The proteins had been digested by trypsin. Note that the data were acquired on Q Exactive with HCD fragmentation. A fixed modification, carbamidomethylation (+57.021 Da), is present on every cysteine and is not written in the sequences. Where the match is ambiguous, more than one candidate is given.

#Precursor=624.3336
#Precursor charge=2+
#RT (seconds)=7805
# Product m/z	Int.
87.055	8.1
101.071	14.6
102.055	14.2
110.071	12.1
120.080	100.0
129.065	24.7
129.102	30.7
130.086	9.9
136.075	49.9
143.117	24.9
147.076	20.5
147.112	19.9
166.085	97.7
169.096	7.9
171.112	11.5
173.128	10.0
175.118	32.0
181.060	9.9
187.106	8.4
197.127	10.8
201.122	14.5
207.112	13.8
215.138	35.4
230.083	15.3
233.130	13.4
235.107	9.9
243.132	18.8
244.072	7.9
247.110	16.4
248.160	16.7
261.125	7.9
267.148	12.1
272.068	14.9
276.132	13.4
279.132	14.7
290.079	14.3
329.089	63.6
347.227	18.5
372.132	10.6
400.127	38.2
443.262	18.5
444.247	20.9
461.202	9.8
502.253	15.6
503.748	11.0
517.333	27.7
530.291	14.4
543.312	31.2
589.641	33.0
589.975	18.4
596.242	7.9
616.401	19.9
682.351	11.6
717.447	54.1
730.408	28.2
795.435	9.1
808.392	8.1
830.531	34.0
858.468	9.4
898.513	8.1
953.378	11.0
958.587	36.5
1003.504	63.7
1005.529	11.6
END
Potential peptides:
1) ECGALTVGIVTK (prob. 99%)
PTMs: only the fixed ones | Molecular formula: C53H94N14O18S | Calculated monoisotopic mass: 1246.6591 Da | Mass error: -5.2 ppm | Backbone bonds with an ion: 8 of 11 | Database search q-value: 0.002 | Order not shown by the fragments: E1-C2, G3-A4, G8-I9
Matched peaks: 102.06 = a1 | 129.10 = y1-H2O | 130.09 = y1-NH3 | 147.11 = y1 | 248.16 = y2 | 272.07 = b2-H2O | 290.08 = b2 | 329.09 = b3-H2O | 347.23 = y3 | 400.13 = b4-H2O | 517.33 = y5 | 616.40 = y6 | 717.45 = y7 | 830.53 = y8 | 958.59 = y10